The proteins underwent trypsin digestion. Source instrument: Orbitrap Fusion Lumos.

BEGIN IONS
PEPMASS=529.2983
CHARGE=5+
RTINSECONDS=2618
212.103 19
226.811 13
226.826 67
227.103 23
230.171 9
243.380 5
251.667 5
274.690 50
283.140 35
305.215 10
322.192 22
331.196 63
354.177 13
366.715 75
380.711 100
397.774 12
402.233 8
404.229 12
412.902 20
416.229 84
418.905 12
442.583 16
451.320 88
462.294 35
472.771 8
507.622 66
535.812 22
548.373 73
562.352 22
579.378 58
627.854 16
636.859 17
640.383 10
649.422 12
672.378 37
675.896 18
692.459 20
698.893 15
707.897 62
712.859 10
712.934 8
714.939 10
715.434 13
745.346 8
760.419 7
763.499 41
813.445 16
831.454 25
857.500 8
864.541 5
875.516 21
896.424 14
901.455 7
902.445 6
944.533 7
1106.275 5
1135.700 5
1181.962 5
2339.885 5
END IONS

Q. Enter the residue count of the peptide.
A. Residue count: 17.

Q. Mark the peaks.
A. {"y1 +K[TMTpro]": 451.320, "y2 +P": 548.373, "y2++": 274.690, "y3 +T": 649.422, "y5 +PE": 875.516, "b2++ +[TMTpro]-K[TMTpro]G": 397.774, "b3++ +E": 462.294, "b4++ +M[Oxidation]": 535.812, "b6++ +TT": 636.859, "b7++ +A": 672.378, "b8++ +A": 707.897, "b10++ +PN": 813.445, "y5-H2O": 857.500, "b6-H2O++": 627.854, "b8-H2O++": 698.893, "internal-APN": 283.140, "internal-AAPN": 354.177, "intact tag": 305.215}

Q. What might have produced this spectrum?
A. [TMTpro]-K[TMTpro]GEM[Oxidation]TTAAPNAAPETPK[TMTpro] (0.99)

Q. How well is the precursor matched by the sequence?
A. Theory gives m/z 529.2986; the error is then -0.6 ppm.

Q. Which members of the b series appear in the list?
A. b2, b3, b4, b6, b7, b8 and b10.

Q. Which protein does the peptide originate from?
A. FecR protein domain-containing protein (Bd2642, Q6MJX4), residues 178 to 194.

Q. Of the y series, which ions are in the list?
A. y1, y2, y3 and y5.